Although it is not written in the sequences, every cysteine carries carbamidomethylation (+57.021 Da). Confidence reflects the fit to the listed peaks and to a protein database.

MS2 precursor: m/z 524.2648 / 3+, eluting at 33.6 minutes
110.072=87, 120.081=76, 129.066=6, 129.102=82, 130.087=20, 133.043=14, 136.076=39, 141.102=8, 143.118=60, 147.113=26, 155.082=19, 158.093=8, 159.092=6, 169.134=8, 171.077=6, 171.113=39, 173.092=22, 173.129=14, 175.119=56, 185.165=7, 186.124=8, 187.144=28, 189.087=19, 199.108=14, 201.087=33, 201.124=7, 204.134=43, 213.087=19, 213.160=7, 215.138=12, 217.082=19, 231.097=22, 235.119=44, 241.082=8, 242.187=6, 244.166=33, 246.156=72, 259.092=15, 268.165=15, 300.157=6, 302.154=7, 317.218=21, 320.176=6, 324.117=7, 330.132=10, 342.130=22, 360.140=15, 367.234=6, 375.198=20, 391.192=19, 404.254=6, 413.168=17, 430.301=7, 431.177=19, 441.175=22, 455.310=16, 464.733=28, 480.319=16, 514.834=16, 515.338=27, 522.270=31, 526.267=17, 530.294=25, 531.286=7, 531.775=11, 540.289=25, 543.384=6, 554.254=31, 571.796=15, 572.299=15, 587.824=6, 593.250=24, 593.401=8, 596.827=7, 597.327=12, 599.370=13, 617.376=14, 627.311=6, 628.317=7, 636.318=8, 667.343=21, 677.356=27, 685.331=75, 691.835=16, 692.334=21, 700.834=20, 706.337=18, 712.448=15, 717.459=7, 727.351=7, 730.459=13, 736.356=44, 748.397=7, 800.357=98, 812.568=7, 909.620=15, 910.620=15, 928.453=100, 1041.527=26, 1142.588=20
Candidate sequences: {"VAEETIKDYFEAR": 0.99}
Mods: none
Mass error: +3.2 ppm
Backbone bonds with an ion: 12 of 12
Protein: M-phase phosphoprotein 8 (MPHOSPH8, Q99549)
Location: 729-741
Neutral mass: 1569.773 Da
Stretches of unproven order: none
Ions assigned: 928.453 = y7 | 800.357 = y6 | 120.081 = imm. F | 685.331 = y5 | 246.156 = y2 | 143.118 = a2 | 175.119 = y1 | 736.356 = y12++ | 136.076 = imm. Y | 171.113 = b2 | 201.087 = internal AE | 522.270 = y4 | 464.733 = y7++ | 187.144 = internal TI-CO | 1041.527 = y8 | 342.130 = internal EET-H2O | 173.092 = internal AE-CO | 231.097 = internal ET | 692.334 = y11-H2O++ M+1 | 1142.588 = y9 | 700.834 = y11++ | 375.198 = y3 | 213.087 = internal ET-H2O | 431.177 = internal AEET | 691.835 = y11-H2O++ | 259.092 = internal EE | 572.299 = y9++ M+1 | 360.140 = internal EET | 571.796 = y9++ | 215.138 = internal TI | 330.132 = internal AEE | 158.093 = y1-NH3 | 636.318 = y10++ | 241.082 = internal EE-H2O | 727.351 = y12-H2O++ | 242.187 = internal IK | 627.311 = y10-H2O++ | 300.157 = b3

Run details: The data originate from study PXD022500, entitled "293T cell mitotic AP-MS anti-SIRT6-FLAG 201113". Species: Homo sapiens. Paclitaxel-arrested 293T cells lysed, anti-FLAG immunoprecipitation, SDS-PAGE, in-gel tryptic digestion; nano-LC C18 120 min gradient, Q Exactive HF-X DDA, ion trap CID MS/MS; Sequest HT/Proteome Discoverer and SAINT scoring. The sample: strain: HEK293T; material: cells; treatment: paclitaxel (mitotic arrest); time: mitosis; medium: DMEM with 10% fetal bovine serum; extract: anti-FLAG immunoprecipitation, in-gel digest. The proteins had been digested by trypsin. Spectra were acquired by HCD fragmentation.